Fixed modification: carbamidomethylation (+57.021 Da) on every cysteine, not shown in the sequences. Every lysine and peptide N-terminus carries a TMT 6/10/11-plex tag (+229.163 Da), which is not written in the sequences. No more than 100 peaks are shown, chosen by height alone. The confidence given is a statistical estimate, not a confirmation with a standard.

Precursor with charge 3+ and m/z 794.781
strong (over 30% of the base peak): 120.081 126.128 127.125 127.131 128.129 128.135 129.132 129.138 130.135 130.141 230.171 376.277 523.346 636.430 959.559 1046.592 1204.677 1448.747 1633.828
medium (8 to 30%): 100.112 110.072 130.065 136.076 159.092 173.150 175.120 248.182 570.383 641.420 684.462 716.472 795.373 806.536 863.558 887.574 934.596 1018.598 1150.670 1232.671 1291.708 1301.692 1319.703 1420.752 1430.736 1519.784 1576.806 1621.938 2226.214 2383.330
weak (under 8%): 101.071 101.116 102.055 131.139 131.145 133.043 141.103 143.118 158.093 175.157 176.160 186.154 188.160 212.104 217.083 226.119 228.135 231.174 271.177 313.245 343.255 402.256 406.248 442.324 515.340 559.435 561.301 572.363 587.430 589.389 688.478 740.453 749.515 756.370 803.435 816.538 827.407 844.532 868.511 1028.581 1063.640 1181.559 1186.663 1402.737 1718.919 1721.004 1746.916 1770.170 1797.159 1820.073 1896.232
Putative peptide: KEQDSWSEAGGILFK - 0.99
Modified residues: only the fixed ones
Calculated monoisotopic mass: 2381.3199 Da
Bond coverage: 14 of 14
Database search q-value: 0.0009
From protein: Chromatin assembly factor 1 subunit A (CHAF1A, Q13111)
Protein positions: 220-234
Peaks accounted for: 376.277 is y1, 523.346 is y2, 636.430 is y3, 749.515 is y4, 806.536 is y5, 863.558 is y6, 934.596 is y7, 1063.640 is y8, 1150.670 is y9, 587.430 is b1, 716.472 is b2, 844.532 is b3, 959.559 is b4, 1046.592 is b5, 1232.671 is b6, 1319.703 is b7, 1448.747 is b8, 1519.784 is b9, 1576.806 is b10, 1633.828 is b11, 1746.916 is b12, 1028.581 is b5-H2O, 1301.692 is b7-H2O, 1430.736 is b8-H2O, 559.435 is a1, 688.478 is a2, 816.538 is a3, 1018.598 is a5, 1204.677 is a6, 1291.708 is a7, 1420.752 is a8, 1718.919 is a12, 217.083 is SE internal, 228.135 is GGI internal, 101.071 is Q immonium, 102.055 is E immonium, 120.081 is F immonium, 159.092 is W immonium, 230.171 is cleaved tag, 126.128 is tag reporter, 127.125 is tag reporter, 127.131 is tag reporter, 128.129 is tag reporter, 128.135 is tag reporter, 129.132 is tag reporter, 129.138 is tag reporter, 130.135 is tag reporter, 130.141 is tag reporter, 131.139 is tag reporter, 131.145 is tag reporter, 231.174 is cleaved tag isotope

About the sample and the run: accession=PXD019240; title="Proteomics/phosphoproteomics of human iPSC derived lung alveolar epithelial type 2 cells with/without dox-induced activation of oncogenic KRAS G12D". The sample comes from Homo sapiens. Digestion protease: trypsin. What were the spectra measured on? Q Exactive HF-X. Charge deconvolution was applied to those fragments whose charge was readable.